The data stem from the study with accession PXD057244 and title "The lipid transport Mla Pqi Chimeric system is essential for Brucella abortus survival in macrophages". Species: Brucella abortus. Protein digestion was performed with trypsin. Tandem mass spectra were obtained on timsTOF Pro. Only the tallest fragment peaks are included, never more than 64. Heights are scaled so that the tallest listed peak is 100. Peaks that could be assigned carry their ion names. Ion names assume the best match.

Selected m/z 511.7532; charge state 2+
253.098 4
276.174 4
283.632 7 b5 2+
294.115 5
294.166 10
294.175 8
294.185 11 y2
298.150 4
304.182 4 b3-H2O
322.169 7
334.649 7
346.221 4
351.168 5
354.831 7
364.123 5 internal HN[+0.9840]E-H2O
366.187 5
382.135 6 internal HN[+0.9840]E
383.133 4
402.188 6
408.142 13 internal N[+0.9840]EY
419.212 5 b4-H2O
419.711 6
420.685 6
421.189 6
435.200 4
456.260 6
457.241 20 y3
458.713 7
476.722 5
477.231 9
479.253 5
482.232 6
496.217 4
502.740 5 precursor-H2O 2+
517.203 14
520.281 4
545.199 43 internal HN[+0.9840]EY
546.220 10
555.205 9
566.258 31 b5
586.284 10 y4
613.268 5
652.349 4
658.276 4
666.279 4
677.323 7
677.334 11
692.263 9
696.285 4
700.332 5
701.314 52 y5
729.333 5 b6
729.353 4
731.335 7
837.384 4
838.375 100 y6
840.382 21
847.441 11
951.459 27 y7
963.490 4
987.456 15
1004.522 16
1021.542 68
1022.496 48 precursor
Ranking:
1) ALHN[+0.9840]EYFK 98%
Chemical formula: C48H67N11O14
Precursor error: +4.8 ppm
Explained intensity: 50%
Residues whose order the peaks leave open: F7-K8